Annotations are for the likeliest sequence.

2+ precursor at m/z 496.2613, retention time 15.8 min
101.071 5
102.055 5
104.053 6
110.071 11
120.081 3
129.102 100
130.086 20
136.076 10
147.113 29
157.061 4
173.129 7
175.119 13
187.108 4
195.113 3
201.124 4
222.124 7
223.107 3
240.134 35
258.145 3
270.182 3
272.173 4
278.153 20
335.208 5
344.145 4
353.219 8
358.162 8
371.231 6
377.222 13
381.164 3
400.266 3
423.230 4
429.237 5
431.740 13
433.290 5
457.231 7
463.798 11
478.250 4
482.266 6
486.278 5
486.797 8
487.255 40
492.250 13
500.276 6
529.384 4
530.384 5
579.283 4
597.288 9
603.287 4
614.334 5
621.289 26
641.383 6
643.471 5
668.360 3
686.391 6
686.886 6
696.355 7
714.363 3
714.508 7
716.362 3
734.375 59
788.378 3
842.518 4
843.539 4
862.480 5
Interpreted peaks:
  102.055 a1
  104.053 imm. M
  129.102 y1-H2O
  130.086 y1-NH3
  147.113 y1
  240.134 b2-H2O
  258.145 b2
  278.153 y2
  344.145 EDV internal
  353.219 b3-H2O
  358.162 LED internal
  371.231 b3
  377.222 y3
  423.230 y7-NH3 2+
  431.740 y7 2+
  457.231 LEDV internal
  482.266 b4-H2O
  487.255 prec-H2O 2+
  492.250 y4
  500.276 b4
  597.288 b5-H2O
  603.287 y5-H2O
  621.289 y5
  696.355 b6-H2O
  714.363 b6
  716.362 y6-H2O
  734.375 y6
  862.480 y7
Sequences that fit:
#1 EKLEDVMK 99%
Calculated mass: 990.5056 Da; Cleavages seen: 7 of 7; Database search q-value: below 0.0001; Precursor neutral mass: 990.508 Da; Order not shown by the fragments: none

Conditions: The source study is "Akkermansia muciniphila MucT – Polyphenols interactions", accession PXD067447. The sample material stems from Akkermansia muciniphila ATCC BAA-835. Experimental condition: strain: MucT (ATCC BAA-835); material: cells; medium: basal medium; treatment: vehicle control; time: 21 h. The peptides result from digestion with trypsin. MS/MS on Orbitrap Exploris 480, fragmentation by HCD.